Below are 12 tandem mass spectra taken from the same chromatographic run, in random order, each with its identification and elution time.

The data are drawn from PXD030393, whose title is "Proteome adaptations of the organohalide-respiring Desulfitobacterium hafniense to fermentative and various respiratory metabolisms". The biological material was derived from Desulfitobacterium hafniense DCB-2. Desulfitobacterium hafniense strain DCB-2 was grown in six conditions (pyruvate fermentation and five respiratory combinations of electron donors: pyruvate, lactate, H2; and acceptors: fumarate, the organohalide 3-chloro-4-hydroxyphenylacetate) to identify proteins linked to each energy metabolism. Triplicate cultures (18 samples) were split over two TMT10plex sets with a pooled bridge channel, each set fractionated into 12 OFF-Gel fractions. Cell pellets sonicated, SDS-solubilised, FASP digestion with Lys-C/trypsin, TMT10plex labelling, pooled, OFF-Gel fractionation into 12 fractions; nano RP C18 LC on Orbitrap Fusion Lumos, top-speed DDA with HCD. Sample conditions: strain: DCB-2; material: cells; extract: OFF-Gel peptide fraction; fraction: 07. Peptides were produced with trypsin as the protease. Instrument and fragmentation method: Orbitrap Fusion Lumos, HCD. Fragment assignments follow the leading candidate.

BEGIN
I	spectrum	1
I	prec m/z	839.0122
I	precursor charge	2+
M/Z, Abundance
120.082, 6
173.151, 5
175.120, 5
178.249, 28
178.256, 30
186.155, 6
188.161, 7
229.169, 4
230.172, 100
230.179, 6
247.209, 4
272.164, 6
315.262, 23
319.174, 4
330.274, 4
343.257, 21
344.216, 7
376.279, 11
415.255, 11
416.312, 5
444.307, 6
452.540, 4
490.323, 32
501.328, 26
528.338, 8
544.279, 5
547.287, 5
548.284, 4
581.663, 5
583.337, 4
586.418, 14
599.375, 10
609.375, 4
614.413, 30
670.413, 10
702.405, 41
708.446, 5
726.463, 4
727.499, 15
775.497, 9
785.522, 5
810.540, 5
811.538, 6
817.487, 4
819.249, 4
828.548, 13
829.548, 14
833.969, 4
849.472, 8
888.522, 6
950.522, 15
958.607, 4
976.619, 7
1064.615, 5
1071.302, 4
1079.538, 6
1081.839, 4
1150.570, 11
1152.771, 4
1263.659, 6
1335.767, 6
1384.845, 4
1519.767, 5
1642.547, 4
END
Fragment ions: 230.172: cleaved tag; 702.405: y4; 490.323: y2; 614.413: b4; 501.328: b3; 315.262: a1; 343.257: b1; 950.522: y6; 727.499: b5; 586.418: a4; 828.548: b6; 376.279: y1; 849.472: y5; 120.082: Imm-F; 444.307: b2; 272.164: TGL internal; 810.540: b6-H2O; 416.312: a2
Candidate: [TMT6plex]-ITGLITFPN[Deamidated]NK[TMT6plex], probability 98%
tR = 106.8 min

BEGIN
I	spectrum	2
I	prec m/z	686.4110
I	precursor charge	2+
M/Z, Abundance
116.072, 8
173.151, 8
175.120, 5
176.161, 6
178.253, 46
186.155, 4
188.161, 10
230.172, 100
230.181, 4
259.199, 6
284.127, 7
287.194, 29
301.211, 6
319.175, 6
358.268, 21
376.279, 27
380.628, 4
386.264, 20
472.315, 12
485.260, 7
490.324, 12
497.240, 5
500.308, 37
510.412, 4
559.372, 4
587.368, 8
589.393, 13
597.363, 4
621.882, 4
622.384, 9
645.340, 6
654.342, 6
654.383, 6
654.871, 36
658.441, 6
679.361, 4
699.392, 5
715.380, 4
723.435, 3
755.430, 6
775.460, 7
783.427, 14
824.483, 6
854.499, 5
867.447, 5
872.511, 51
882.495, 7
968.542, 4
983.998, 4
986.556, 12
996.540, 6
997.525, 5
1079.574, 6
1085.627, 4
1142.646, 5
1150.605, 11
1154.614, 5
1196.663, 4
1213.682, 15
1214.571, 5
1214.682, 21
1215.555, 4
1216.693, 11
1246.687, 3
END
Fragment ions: 230.172: cleaved tag; 872.511: y6; 500.308: b3; 287.194: b1; 376.279: y1; 358.268: a2; 386.264: b2; 783.427: b6; 589.393: y3; 490.324: y2; 986.556: y7; 472.315: a3; 882.495: b7; 284.127: PGE internal; 775.460: y5; 755.430: a6; 996.540: b8; 654.383: b5; 259.199: a1; 497.240: PGEVN internal; 854.499: y6-H2O; 597.363: b4; 1085.627: y8; 968.542: y7-H2O
Candidate: [TMT6plex]-GVNPGEVNK[TMT6plex], probability 99%
tR = 62.1 min

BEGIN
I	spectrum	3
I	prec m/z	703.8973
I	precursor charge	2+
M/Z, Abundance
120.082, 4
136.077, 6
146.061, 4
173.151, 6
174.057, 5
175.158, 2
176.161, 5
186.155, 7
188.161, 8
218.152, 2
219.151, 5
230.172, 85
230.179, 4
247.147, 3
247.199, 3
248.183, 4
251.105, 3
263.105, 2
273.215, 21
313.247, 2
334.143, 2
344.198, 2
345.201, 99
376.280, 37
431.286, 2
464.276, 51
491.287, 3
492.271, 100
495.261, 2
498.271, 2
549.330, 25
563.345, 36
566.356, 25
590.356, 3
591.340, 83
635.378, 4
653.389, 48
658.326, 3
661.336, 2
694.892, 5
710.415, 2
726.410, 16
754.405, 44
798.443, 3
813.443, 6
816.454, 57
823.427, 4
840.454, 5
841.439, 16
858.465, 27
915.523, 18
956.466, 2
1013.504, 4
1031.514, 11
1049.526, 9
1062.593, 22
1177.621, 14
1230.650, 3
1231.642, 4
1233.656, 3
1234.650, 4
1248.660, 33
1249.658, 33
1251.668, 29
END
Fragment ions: 492.271: b2; 345.201: b1; 230.172: cleaved tag; 591.340: b3; 816.454: y4; 464.276: a2; 653.389: y3; 754.405: b4; 376.280: y1; 563.345: a3; 566.356: y2; 549.330: y2-NH3; 1062.593: y6; 915.523: y5; 726.410: a4; 841.439: b5; 1031.514: b6; 813.443: a5; 136.077: Imm-Y; 694.892: p-H2O^2+; 219.151: FV-CO internal; 823.427: b5-H2O; 1013.504: b6-H2O; 120.082: Imm-F; 635.378: y3-H2O; 798.443: y4-H2O; 247.147: FV internal; 251.105: YS internal
Candidate: [TMT6plex]-DFVYSW[Trp->Kynurenin]K[TMT6plex], probability 90%
tR = 91.8 min

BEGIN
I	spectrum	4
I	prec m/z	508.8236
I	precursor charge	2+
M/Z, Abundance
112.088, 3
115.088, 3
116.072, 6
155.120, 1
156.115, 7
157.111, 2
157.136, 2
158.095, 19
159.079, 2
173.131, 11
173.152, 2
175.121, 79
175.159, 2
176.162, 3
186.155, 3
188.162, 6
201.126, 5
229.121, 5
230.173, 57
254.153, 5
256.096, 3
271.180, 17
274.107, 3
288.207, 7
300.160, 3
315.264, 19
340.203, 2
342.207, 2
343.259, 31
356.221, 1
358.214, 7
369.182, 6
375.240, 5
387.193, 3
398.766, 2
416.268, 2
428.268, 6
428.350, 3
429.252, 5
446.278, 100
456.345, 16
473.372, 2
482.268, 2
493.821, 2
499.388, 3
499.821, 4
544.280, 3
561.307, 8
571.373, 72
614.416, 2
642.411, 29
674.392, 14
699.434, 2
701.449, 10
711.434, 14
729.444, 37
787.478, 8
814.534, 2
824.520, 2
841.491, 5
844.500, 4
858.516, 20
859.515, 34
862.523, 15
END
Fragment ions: 446.278: y4; 175.121: y1; 571.373: b3; 230.173: cleaved tag; 729.444: b5; 343.259: b1; 642.411: b4; 315.264: a1; 158.095: y1-NH3; 271.180: y2-NH3; 456.345: b2; 674.392: y6; 711.434: b5-H2O; 173.131: SI-CO internal; 701.449: a5; 561.307: y5; 288.207: y2; 358.214: y3-NH3; 428.268: y4-H2O; 429.252: y4-NH3; 201.126: SI internal; 375.240: y3; 229.121: LD internal; 499.821: p-H2O^2+; 544.280: y5-NH3; 387.193: LDAS internal; 256.096: DAS-H2O internal; 274.107: DAS internal; 300.160: LDA internal; 112.088: Imm-R-NH3; 428.350: a2; 159.079: AS internal; 614.416: a4; 157.111: y1-H2O; 824.520: b6-H2O
Candidate: [TMT6plex]-LLDASIR, probability 90% or [TMT6plex]-ILDASIR, probability 5%
tR = 79.9 min

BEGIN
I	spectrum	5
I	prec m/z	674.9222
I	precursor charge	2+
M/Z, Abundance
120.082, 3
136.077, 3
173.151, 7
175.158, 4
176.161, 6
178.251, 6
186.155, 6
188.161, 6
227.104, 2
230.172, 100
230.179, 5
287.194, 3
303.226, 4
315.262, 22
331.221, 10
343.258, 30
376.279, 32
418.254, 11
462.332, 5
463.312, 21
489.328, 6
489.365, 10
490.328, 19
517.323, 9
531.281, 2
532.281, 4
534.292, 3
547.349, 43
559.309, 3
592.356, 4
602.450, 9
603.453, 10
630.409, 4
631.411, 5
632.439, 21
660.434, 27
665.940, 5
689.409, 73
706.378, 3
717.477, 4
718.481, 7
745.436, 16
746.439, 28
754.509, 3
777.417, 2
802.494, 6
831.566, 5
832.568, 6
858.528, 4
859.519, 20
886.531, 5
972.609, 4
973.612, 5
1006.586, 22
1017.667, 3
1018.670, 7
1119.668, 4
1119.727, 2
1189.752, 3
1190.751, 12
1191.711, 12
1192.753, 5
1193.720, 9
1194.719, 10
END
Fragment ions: 230.172: cleaved tag; 689.409: y4; 547.349: b3; 376.279: y1; 343.258: b1; 660.434: b4; 315.262: a1; 1006.586: y7; 632.439: a4; 463.312: y2; 859.519: y6; 490.328: b2; 802.494: y5; 886.531: b6; 462.332: a2; 592.356: y3; 120.082: Imm-F; 227.104: PE internal
Candidate: [TMT6plex]-LFGLPESK[TMT6plex], probability 99%
tR = 97.1 min

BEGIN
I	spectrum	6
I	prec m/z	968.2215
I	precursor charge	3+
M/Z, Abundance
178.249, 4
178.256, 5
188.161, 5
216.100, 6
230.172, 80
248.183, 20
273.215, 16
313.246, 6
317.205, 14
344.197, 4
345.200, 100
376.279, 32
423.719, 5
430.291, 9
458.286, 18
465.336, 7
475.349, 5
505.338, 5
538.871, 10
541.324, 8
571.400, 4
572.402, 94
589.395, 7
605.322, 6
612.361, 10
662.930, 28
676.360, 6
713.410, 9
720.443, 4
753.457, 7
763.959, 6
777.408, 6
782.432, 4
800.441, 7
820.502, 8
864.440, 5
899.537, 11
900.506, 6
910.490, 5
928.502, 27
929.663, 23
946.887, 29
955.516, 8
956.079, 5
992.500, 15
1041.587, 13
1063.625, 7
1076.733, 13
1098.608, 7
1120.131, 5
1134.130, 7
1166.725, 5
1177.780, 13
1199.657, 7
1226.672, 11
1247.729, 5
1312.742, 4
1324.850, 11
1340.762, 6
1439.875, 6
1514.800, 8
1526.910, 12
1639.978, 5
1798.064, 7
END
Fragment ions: 345.200: b1; 572.402: y3; 230.172: cleaved tag; 376.279: y1; 946.887: p-CH4SO^3+; 662.930: y7^2+; 928.502: b7-CH4SO; 929.663: y4; 458.286: b2; 992.500: b7; 317.205: a1; 1041.587: b8-CH4SO; 1076.733: y5; 1177.780: y6; 1526.910: y9; 899.537: y12^2+; 1324.850: y7; 538.871: y5^2+; 612.361: b4-CH4SO; 713.410: b5-CH4SO; 430.291: a2; 541.324: b3-CH4SO; 820.502: y10^2+; 1514.800: b13-CH4SO; 1098.608: b9-CH4SO; 589.395: y6^2+; 800.441: b6-CH4SO; 753.457: FTFK[TMT6plex] internal; 465.336: y4^2+; 1199.657: b10-CH4SO; 1063.625: y15^2+; 1798.064: y12; 777.408: b5; 1439.875: y8; 676.360: b4; 605.322: b3; 216.100: SQ internal; 763.959: y9^2+; 956.079: y13^2+; 475.349: y2; 505.338: FK[TMT6plex] internal; 864.440: b6; 1312.742: b11-CH4SO; 720.443: y8^2+
Candidate: [TMT6plex]-N[Deamidated]LM[Oxidation]ATSQIGTLSDFTFK[TMT6plex]PVK[TMT6plex], probability 99%
tR = 109.4 min

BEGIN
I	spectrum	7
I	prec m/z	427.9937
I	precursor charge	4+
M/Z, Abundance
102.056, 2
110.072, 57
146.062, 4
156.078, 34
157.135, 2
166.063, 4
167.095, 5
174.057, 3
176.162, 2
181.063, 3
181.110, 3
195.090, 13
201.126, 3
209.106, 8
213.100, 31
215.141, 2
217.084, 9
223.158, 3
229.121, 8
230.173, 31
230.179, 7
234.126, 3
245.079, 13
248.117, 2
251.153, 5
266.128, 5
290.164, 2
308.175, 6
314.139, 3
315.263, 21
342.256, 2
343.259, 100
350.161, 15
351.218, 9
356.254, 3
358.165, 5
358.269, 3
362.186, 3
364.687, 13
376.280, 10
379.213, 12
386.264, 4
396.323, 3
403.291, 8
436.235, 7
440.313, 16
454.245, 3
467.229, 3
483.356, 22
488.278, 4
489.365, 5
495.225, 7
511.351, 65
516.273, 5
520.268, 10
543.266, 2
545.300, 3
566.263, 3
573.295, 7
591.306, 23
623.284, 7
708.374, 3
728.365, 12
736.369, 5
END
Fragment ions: 343.259: b1; 511.351: b3; 110.072: Imm-H; 156.078: y1; 230.173: cleaved tag; 213.100: y2; 591.306: y6; 483.356: a3; 315.263: a1; 440.313: b2; 350.161: y3; 364.687: y7^2+; 195.090: y2-H2O; 245.079: DE internal; 379.213: IHAG internal; 728.365: y7; 520.268: y5; 217.084: DE-CO internal; 229.121: LD internal; 209.106: HA internal; 495.225: DEIH internal; 308.175: GLH internal; 251.153: IH internal; 266.128: HAG internal; 358.165: LDE internal; 181.110: HA-CO internal; 223.158: IH-CO internal; 201.126: LD-CO internal; 102.056: Imm-E; 543.266: y10^2+
Candidate: [TMT6plex]-LPALDEIHAGLHGH, probability 99%
tR = 82.7 min

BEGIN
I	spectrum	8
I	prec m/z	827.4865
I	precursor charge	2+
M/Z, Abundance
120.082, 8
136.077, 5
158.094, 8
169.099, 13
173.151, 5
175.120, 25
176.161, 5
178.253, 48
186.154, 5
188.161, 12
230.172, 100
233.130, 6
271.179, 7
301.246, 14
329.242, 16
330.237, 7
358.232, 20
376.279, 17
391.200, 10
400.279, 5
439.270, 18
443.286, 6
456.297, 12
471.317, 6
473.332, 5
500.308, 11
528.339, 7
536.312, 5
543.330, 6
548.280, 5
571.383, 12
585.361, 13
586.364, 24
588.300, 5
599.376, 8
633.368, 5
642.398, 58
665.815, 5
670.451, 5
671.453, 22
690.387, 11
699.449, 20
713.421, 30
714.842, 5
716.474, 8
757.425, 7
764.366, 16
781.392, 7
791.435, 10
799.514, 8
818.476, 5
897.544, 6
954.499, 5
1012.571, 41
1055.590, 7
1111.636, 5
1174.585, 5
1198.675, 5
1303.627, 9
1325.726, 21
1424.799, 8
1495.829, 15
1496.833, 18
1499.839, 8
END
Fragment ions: 230.172: cleaved tag; 642.398: y6; 1012.571: b9; 713.421: b6; 175.120: y1; 1325.726: y14; 439.270: y4-NH3; 329.242: b1; 301.246: a1; 571.383: a5; 456.297: y4; 500.308: b4; 599.376: b5; 158.094: y1-NH3; 757.425: y7; 271.179: y2-NH3; 1055.590: y10; 443.286: b3; 897.544: b8; 543.330: y5; 818.476: p-H2O^2+; 1111.636: b10; 1198.675: b11
Candidate: [TMT6plex]-VGGGVNLADVSPALR, probability 99%
tR = 91.9 min

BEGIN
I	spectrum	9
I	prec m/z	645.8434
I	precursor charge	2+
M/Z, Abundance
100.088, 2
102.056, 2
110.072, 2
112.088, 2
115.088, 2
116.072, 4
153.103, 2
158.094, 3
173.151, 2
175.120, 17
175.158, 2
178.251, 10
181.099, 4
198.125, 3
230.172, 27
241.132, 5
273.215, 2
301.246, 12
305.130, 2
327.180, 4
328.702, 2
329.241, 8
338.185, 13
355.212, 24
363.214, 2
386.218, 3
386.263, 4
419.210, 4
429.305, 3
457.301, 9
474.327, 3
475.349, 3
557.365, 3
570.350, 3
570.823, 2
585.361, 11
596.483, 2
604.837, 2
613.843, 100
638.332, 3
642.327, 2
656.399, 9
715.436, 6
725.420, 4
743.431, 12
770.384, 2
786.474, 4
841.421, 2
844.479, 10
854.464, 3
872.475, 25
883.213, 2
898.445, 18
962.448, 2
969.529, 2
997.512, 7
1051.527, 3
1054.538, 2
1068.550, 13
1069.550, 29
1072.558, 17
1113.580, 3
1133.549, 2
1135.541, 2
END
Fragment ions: 613.843: p-CH4SO^2+; 230.172: cleaved tag; 872.475: b7; 355.212: y3-CH4SO; 898.445: y9-CH4SO; 175.120: y1; 301.246: a1; 743.431: b6; 585.361: b4; 844.479: a7; 656.399: b5; 457.301: b3; 329.241: b1; 715.436: a6; 386.263: b2; 725.420: b6-H2O; 419.210: y3; 158.094: y1-NH3; 854.464: b7-H2O; 429.305: a3; 557.365: a4; 770.384: y7-CH4SO; 112.088: Imm-R-NH3; 642.327: y6-CH4SO; 841.421: y8-CH4SO; 102.056: Imm-E; 969.529: b8; 305.130: y2-NH3; 962.448: y9
Candidate: [TMT6plex]-VGAQASEPM[Oxidation]R, probability 98%
tR = 47.4 min

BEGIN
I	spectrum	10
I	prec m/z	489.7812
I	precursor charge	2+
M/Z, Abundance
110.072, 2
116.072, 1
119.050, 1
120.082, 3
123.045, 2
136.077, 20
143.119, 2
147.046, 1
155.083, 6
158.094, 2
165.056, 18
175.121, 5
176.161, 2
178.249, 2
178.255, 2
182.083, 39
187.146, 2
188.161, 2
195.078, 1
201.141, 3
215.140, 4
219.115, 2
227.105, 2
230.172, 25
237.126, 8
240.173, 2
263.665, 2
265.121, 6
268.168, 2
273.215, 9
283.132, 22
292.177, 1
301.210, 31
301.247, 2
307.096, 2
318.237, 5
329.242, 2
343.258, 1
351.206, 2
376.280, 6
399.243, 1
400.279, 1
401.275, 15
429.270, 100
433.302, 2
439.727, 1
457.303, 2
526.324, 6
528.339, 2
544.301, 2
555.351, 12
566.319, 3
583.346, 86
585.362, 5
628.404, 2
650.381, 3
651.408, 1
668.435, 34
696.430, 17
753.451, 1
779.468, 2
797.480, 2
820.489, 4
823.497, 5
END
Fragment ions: 429.270: b2; 583.346: b4; 182.083: y1; 668.435: a5; 301.210: b1; 230.172: cleaved tag; 283.132: y2; 136.077: Imm-Y; 696.430: b5; 401.275: a2; 555.351: a4; 273.215: a1; 265.121: y2-H2O; 526.324: b3; 155.083: PG internal; 215.140: IT internal; 566.319: b4-NH3; 268.168: PGI internal; 797.480: b6; 779.468: b6-H2O; 187.146: IT-CO internal
Candidate: [TMT6plex]-AQPGITY, probability 99%
tR = 72.0 min

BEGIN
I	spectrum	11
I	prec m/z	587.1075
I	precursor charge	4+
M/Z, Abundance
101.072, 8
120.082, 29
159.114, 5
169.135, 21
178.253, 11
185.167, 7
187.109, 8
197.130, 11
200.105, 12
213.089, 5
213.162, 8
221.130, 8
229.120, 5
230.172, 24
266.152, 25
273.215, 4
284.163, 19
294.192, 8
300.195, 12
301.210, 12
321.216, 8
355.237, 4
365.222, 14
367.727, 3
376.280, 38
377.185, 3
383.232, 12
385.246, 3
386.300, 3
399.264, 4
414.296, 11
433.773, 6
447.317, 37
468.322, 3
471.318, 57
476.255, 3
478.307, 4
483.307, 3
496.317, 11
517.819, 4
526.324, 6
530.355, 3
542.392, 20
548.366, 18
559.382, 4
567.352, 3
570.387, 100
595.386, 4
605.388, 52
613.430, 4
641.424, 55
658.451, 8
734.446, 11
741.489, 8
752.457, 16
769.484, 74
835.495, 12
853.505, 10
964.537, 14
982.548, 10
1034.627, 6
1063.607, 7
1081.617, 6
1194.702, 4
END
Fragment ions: 570.387: b4; 769.484: b6; 471.318: b3; 641.424: b5; 605.388: y4; 376.280: y1; 447.317: y2; 120.082: Imm-F; 266.152: PVS-H2O internal; 230.172: cleaved tag; 169.135: PV-CO internal; 542.392: a4; 284.163: PVS internal; 548.366: y3; 752.457: y5; 964.537: y7-H2O; 300.195: SVL internal; 301.210: b1; 383.232: PVSV internal; 835.495: y6-H2O; 200.105: AQ internal; 496.317: PVSVL internal; 734.446: y5-H2O; 414.296: b2; 197.130: PV internal; 982.548: y7; 853.505: y6; 213.162: VL internal; 294.192: y4-H2O^2+; 101.072: Imm-Q; 187.109: VS internal; 741.489: a6; 1063.607: y8-H2O; 185.167: VL-CO internal; 1081.617: y8; 1034.627: b9-H2O; 229.120: VE internal; 159.114: VS-CO internal; 1194.702: y9; 595.386: PVSVLV internal; 613.430: a5; 399.264: VSVL internal; 273.215: a1; 386.300: a2; 367.727: y5-H2O^2+; 377.185: FGTA internal; 530.355: y3-H2O
Candidate: [TMT6plex]-AIGVAQPVSVLVETFGTAK[TMT6plex], probability 99%
tR = 123.1 min

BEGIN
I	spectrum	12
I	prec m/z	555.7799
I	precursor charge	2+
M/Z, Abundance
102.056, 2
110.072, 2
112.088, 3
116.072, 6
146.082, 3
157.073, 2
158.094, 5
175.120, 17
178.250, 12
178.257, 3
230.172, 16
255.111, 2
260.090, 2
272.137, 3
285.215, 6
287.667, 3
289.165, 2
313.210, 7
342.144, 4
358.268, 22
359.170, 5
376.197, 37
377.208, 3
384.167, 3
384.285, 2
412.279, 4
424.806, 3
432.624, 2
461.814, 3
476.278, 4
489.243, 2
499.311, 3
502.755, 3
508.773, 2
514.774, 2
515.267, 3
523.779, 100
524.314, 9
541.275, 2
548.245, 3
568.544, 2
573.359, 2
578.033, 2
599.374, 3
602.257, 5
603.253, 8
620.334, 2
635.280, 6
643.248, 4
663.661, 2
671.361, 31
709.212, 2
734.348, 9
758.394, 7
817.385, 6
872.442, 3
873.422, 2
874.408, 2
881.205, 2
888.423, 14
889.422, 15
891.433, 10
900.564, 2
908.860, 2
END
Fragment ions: 523.779: p-CH4SO^2+; 376.197: y3; 671.361: b5-CH4SO; 175.120: y1; 230.172: cleaved tag; 734.348: y7; 758.394: b6-CH4SO; 635.280: y6; 359.170: y3-NH3; 158.094: y1-NH3; 412.279: b2-CH4SO; 476.278: b2; 377.208: b1; 872.442: b7-CH4SO; 499.311: b3-CH4SO; 548.245: y5; 112.088: Imm-R-NH3; 272.137: y2-NH3; 289.165: y2; 620.334: b4; 260.090: SGD internal
Candidate: [TMT6plex]-M[Oxidation]VSGDSNR, probability 99%
tR = 36.0 min